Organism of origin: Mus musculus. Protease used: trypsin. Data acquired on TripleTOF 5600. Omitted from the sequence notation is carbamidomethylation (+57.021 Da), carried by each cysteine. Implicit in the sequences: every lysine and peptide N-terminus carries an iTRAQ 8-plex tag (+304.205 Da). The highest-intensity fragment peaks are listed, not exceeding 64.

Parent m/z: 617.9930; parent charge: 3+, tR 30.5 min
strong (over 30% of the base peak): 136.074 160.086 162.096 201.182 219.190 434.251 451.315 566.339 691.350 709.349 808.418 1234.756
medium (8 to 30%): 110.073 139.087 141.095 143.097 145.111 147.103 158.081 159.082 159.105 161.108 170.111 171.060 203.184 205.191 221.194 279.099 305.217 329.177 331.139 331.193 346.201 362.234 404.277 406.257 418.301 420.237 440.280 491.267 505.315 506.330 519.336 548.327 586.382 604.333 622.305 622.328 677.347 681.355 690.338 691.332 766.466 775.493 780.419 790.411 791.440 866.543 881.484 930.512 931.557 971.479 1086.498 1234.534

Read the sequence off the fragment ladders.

The neutral mass calculated from the precursor m/z 617.9930 and charge 3+ is 1850.957 Da.

y ladder, starting at 19.018 for water plus a proton, read from the C-terminus:
y1 451.315: +432.297 = K(+304.21)
y2 566.339: +115.024 = D
y4 766.466: +200.127 = a gap that may be L/I + S, or T + V (this step gives no order)
y5 881.484: +115.018 = D
End of the y ladder to MH+: 970.48 = an unassigned stretch

The b ions, taken from the N-terminus, build up from a proton (1.007):
b1 434.251: +433.244 = E with the terminal +304.21
b2 491.267: +57.016 = G
b4 709.349: +218.082 = a gap that may be A + M(+15.99), or M + S (this step gives no order)
b5 808.418: +99.069 = V
b6 971.479: +163.061 = Y
b7 1086.498: +115.019 = D

These steps get as far as EG{218.082}VYD{200.127}DK, leaving the gaps open.

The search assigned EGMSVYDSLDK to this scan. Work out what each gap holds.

Gap 218.082 -> MS (218.073)
Gap 200.127 -> SL (200.116)
Total: 1850.955 Da calculated, 1850.957 Da from the precursor.

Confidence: confident
Identified fragments:
451.315: y1
566.339: y2
766.466: y4
881.484: y5
681.355: y9++
434.251: b1
491.267: b2
622.328: b3
709.349: b4
808.418: b5
971.479: b6
1086.498: b7
548.327: y2-H2O
691.332: b4-H2O
790.411: b5-H2O
406.257: a1
780.419: a5
136.074: Imm-Y